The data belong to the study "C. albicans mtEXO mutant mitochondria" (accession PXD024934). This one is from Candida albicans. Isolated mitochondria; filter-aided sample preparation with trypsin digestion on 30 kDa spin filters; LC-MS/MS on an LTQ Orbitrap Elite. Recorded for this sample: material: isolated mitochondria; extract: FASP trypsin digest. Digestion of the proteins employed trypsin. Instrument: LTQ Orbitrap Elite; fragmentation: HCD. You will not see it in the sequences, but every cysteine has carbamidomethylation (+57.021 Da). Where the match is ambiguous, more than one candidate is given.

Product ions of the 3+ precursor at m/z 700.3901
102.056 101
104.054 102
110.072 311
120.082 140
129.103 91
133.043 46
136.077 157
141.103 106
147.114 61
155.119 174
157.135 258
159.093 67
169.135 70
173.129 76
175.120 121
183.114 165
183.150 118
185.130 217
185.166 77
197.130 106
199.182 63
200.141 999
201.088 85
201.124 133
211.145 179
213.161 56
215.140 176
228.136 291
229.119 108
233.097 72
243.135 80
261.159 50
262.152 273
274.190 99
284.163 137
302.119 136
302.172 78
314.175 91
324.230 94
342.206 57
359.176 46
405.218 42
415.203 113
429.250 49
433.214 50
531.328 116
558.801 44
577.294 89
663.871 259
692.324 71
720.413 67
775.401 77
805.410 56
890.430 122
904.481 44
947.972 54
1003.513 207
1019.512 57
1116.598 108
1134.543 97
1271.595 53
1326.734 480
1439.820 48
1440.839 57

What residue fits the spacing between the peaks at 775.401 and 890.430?
They sit 115.029 apart, and that matches aspartate (D) (residue mass 115.027).

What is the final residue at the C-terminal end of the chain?
Arginine [R].

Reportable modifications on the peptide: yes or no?
No reportable modification.

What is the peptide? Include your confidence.
- NIMTSILPLILDEDKEVR, near certain

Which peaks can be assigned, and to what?
m/z 102.056: E immonium
m/z 104.054: M immonium
m/z 175.120: y1
m/z 200.141: a2
m/z 228.136: b2
m/z 274.190: y2
m/z 284.163: int. TSI-H2O
m/z 302.172: int. TSI
m/z 324.230: int. ILP
m/z 342.206: int. ILD
m/z 359.176: b3
m/z 433.214: int. IMTS
m/z 531.328: y4
m/z 558.801: y9²⁺
m/z 663.871: y11²⁺
m/z 720.413: y12²⁺
m/z 775.401: y6
m/z 890.430: y7
m/z 904.481: b16-H2O²⁺
m/z 1003.513: y8
m/z 1116.598: y9
m/z 1326.734: y11
m/z 1439.820: y12

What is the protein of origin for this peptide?
Pre-rRNA-processing protein IPI1-1 (IPI1, Q59JU3), residues 109 to 126.

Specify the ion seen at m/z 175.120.
At m/z 175.120: y1, corresponding to the last residue (R), charge 1+.

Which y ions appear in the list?
y1, y2, y4, y6, y7, y8, y9, y11 and y12.